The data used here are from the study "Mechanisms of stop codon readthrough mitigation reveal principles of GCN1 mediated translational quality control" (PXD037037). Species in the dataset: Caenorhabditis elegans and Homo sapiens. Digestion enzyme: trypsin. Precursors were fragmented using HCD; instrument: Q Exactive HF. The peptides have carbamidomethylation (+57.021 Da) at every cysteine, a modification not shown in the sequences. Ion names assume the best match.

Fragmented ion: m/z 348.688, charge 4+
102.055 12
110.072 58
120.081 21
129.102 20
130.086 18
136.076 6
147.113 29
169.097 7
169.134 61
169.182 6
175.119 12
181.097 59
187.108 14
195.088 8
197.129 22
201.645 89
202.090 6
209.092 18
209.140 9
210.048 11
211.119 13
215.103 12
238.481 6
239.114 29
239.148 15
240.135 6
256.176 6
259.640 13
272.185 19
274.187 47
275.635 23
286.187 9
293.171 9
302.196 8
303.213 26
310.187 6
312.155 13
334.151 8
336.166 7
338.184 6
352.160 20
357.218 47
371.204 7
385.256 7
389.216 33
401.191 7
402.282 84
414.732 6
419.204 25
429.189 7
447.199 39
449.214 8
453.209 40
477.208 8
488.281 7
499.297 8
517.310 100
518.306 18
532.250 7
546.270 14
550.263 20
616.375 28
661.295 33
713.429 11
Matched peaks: 147.113 y(1) +K, 303.213 y(2) +R, 402.282 y(3) +V, 201.645 y(3)^2, 517.310 y(4) +D, 616.375 y(5) +V, 713.429 y(6) +P, 357.218 y(6)^2, 238.481 y(6)^3, 414.732 y(7)^2 +D, 389.216 y(10)^3 +THV, 129.102 y(1)-18, 130.086 y(1)-17, 286.187 y(2)-17, 385.256 y(3)-17, 499.297 y(4)-18, 209.092 b(2)-18, 447.199 b(4)-18, 546.270 b(5)-18, 661.295 b(6)-18, 102.055 a(1), 169.134 internal-PV-28, 187.108 internal-VD-28, 197.129 internal-PV, 211.119 internal-TH-28, 215.103 internal-VD, 239.114 internal-TH, 256.176 internal-VR, 312.155 internal-VDP, 336.166 internal-PTH, 338.184 internal-THV, 352.160 internal-HVD, 371.204 internal-DVR, 449.214 internal-HVDP, 453.209 internal-THVD, 550.263 internal-PTHVD, 110.072 imm(H)
Plausible peptides: {"EPTHVDPVDVRK": "99%"}
Formula: C60H98N18O20
Calculated monoisotopic mass: 1390.7205 Da
Intensity explained: 72%
Bond coverage: 8 of 11
Protein match: MICOS complex subunit MIC60-1 (immt-1, Q22505)
Organism: Caenorhabditis elegans